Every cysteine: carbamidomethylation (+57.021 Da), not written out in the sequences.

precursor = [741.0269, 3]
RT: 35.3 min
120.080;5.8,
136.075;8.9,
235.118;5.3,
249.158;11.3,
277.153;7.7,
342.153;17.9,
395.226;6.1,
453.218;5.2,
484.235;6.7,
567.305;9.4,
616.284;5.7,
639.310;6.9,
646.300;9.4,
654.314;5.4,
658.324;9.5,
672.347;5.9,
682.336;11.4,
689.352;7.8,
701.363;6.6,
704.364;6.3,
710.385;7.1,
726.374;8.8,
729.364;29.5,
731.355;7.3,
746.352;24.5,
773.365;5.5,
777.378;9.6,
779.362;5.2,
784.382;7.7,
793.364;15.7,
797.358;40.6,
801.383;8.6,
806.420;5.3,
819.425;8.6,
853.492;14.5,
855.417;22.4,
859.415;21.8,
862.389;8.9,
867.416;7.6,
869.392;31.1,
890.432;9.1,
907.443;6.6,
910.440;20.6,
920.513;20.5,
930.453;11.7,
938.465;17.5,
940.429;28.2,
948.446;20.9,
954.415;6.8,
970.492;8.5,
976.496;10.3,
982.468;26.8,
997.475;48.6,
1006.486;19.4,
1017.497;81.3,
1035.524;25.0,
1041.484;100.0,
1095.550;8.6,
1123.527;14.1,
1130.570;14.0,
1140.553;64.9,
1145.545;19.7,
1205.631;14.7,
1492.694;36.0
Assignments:
Imm-F 120.080
Imm-Y 136.075
a2 249.158
b2 277.153
y3 395.226
int(FPHA) 453.218
y5 567.305
b5 658.324
y6 682.336
b6 729.364
y15-H2O++ 773.365
y7-H2O 779.362
y7 797.358
b16-H2O++ 869.392
y17-H2O++ 890.432
y8 910.440
y9 997.475
b9-H2O 1006.486
b10 1095.550
y14 1492.694
Proposed peptides:
- IYFPHAPPTAESLDDTATFK (99%)
Modifications: none
Chemical formula: C103H149N23O32
Theoretical neutral mass: 2220.0739 Da
Mass error: -6.8 ppm
Share of listed intensity explained: 30%
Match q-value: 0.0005
Observed mass: 2220.059 Da

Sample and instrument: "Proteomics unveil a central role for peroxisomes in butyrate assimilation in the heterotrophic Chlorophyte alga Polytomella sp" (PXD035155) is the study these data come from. Species of origin: Polytomella sp. SAG 198.80. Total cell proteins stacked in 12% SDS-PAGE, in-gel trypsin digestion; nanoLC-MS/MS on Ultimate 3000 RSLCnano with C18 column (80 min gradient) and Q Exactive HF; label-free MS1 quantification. Experimental condition: strain: SAG 198.80; material: cells; medium: HAP medium with acetate (1 gC/L); time: exponential growth phase. Enzymatic digestion was performed using trypsin. Instrument | Q Exactive HF.